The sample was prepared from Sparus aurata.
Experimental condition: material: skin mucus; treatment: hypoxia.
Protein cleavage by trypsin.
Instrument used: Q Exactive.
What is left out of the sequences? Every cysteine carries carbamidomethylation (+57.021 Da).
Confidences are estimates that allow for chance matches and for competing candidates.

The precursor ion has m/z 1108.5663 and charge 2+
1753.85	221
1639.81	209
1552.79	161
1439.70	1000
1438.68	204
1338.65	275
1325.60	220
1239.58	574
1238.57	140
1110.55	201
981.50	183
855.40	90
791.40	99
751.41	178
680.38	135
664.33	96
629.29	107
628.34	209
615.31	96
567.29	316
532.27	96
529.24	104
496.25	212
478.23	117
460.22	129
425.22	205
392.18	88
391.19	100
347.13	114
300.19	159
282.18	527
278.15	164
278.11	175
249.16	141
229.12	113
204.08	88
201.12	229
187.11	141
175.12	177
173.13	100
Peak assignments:
y2 +MK	278.15
y3 +F	425.22
y4 +A	496.25
y5 +A	567.29
y6 +L	680.38
y7 +A	751.41
y9 +TE	981.50
y10 +E	1110.55
y11 +E	1239.58
y12 +V	1338.65
y13 +T	1439.70
y14 +I	1552.79
y15 +S	1639.81
y16 +N	1753.85
b2 +VS	187.11
b3 +L	300.19
b6 +YNS	664.33
b3-H2O	282.18
internal SL-CO	173.13
internal SL	201.12
internal VE	229.12
internal YN	278.11
internal LYN	391.19
internal SLYN	478.23
Putative peptide: VSLYNSITVEETEALAAFMK 99%
Molecular formula: C99H158N22O33S
Precursor mass error: +4.4 ppm
Share of listed intensity explained: 73%
Bonds covered: 16 of 19
From protein: Phosphoserine aminotransferase (PSAT1, A0A671XPG8)
Position in protein: 342-361
Order not shown by the fragments: V1-S2, T12-E13, M19-K20